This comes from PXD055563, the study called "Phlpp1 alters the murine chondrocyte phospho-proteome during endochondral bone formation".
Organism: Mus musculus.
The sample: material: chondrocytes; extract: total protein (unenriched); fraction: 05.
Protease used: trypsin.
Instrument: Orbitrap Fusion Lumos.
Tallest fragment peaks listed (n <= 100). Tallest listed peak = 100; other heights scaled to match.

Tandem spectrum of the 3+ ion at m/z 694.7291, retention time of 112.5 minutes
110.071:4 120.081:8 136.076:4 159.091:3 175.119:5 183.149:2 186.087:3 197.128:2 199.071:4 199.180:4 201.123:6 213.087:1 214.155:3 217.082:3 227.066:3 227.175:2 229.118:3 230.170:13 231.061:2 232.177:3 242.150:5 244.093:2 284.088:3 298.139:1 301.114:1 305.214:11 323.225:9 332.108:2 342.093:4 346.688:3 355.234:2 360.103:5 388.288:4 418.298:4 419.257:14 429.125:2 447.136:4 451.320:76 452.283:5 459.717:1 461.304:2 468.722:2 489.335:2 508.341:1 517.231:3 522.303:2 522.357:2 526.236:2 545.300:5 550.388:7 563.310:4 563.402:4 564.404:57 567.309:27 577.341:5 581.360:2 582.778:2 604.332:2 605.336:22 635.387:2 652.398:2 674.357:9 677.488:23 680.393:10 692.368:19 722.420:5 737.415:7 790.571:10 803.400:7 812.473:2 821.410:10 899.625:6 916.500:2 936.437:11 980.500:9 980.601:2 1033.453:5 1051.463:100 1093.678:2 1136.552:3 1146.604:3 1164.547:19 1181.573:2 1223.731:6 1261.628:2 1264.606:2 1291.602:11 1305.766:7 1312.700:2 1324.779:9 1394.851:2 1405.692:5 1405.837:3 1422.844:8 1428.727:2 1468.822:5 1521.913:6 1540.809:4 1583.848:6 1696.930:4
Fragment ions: 451.320 [y1 +K[+304.2071]] | 564.404 [y2 +I] | 677.488 [y3 +L] | 790.571 [y4 +L] | 419.257 [b1 +[+304.2071]-N] | 605.336 [b2 +W] | 692.368 [b3 +S] | 821.410 [b4 +E] | 936.437 [b5 +D] | 1051.463 [b6 +D] | 1164.547 [b7 +L] | 1405.692 [b9 +QL] | 674.357 [b3-H2O] | 803.400 [b4-H2O] | 1033.453 [b6-H2O] | 577.341 [a2] | 1136.552 [a7] | 199.071 [SE-H2O internal] | 199.180 [LL-CO internal] | 201.123 [DL-CO internal] | 214.155 [LQ-CO internal] | 217.082 [SE internal] | 227.175 [LL internal] | 229.118 [DL internal] | 231.061 [DD internal] | 242.150 [LQ internal] | 332.108 [SED internal] | 342.093 [EDD-H2O internal] | 355.234 [LQL internal] | 360.103 [EDD internal] | 447.136 [SEDD internal] | 159.091 [Imm-W] | 305.214 [tag ion]
ID: [+304.2071]-NWSEDDLQLLIK[+304.2071]
How sure: confident
Molecular formula: C82[13C]14H154N18[15N]4O28
Precursor mass error: +0.0 ppm
Matched intensity: 62%
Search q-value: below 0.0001
Neutral mass: 2081.165 Da
Order not fixed by the main ion series: none
Apparently also in the isolation window: [+304.2071]-K[+304.2071]ENIETVVTGSLDDLVK[+304.2071]/4 at m/z 693.91, with 550.388 [y2] | 980.601 [b3] | 1093.678 [b4] | 1422.844 [b7] | 1521.913 [b8]